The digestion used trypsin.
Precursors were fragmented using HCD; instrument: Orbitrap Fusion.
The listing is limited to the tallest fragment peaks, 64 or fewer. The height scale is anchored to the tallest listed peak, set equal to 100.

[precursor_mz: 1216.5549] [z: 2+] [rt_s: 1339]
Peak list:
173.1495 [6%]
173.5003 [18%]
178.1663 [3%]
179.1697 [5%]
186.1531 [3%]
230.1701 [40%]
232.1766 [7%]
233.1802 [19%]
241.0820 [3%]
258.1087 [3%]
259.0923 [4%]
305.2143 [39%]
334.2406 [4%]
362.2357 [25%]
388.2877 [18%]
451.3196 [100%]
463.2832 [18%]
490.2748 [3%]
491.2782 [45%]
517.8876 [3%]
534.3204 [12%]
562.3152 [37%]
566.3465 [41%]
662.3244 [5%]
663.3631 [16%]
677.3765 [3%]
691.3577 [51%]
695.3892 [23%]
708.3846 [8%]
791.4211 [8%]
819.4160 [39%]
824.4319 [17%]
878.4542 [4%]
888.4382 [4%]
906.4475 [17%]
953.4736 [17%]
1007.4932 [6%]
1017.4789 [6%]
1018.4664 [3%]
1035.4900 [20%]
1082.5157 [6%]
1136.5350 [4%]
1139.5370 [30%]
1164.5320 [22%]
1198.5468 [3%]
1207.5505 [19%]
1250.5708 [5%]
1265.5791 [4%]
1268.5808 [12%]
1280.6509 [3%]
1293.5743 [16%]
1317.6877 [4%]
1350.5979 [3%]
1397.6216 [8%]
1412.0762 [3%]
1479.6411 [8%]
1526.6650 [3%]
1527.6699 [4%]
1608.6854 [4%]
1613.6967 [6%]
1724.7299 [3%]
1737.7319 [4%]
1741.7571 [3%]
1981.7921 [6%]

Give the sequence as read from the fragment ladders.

At charge 2+, a precursor m/z of 1216.5549 gives a neutral mass of 2431.095 Da.

The y-ion series, read from the C-terminus, with a start of 19.018 (water plus a proton):
y1 451.3196: +432.3018 = K(+304.21)
y2 566.3465: +115.0269 = D
y3 695.3892: +129.0427 = E
y4 824.4319: +129.0427 = E
y5 953.4736: +129.0417 = E
y6 1082.5157: +129.0421 = E
y7 1139.5370: +57.0213 = G
y8 1268.5808: +129.0438 = E
y9 1397.6216: +129.0408 = E
y10 1526.6650: +129.0434 = E
y11 1613.6967: +87.0317 = S
y12 1741.7571: +128.0604 = Q
What remains between the final y ion and the whole peptide (MH+)? 690.35 = a gap, not read here

b series (read from the N-terminus; start 1.007, a proton):
b1 362.2357: +361.2284 = G with the terminal +304.21
b2 491.2782: +129.0425 = E
b3 562.3152: +71.0370 = A
b4 691.3577: +129.0425 = E
b5 819.4160: +128.0583 = Q
b6 906.4475: +87.0315 = S
b7 1035.4900: +129.0425 = E
b8 1164.5320: +129.0420 = E
b9 1293.5743: +129.0423 = E
b10 1350.5979: +57.0236 = G
b11 1479.6411: +129.0432 = E
b12 1608.6854: +129.0443 = E
b13 1737.7319: +129.0465 = E
b15 1981.7921: +244.0602 = possibly D + E (order not shown)
From the final b ion to the full peptide (MH+, water subtracted): 432.30 = K(+304.21)

The match is [TMTpro]-GEAEQSEEEGEEEEDK[TMTpro] (calculated mass 2431.101 Da).

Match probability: 0.99
What each peak is: 451.3196 (y1) | 691.3577 (b4) | 491.2782 (b2) | 566.3465 (y2) | 819.4160 (b5) | 305.2143 (cleaved tag) | 562.3152 (b3) | 1139.5370 (y7) | 362.2357 (b1) | 695.3892 (y3) | 1164.5320 (b8) | 1035.4900 (b7) | 1207.5505 (prec-H2O^2) | 463.2832 (a2) | 953.4736 (y5) | 906.4475 (b6) | 824.4319 (y4) | 1293.5743 (b9) | 663.3631 (a4) | 1268.5808 (y8) | 534.3204 (a3) | 791.4211 (a5) | 1479.6411 (b11) | 1397.6216 (y9) | 1082.5157 (y6) | 1007.4932 (a7) | 1981.7921 (b15) | 1613.6967 (y11) | 1017.4789 (b7-H2O) | 1250.5708 (y8-H2O) | 878.4542 (a6) | 888.4382 (b6-H2O) | 1265.5791 (a9) | 1136.5350 (a8) | 1608.6854 (b12) | 259.0923 (internal EE) | 1527.6699 (y10 13C) | 334.2406 (a1) | 1737.7319 (b13) | 1741.7571 (y12) | 1350.5979 (b10) | 241.0820 (internal EE-H2O) | 1526.6650 (y10) | 1724.7299 (y12-NH3) | 1018.4664 (b7-NH3) | 258.1087 (internal EQ) | 677.3765 (y3-H2O)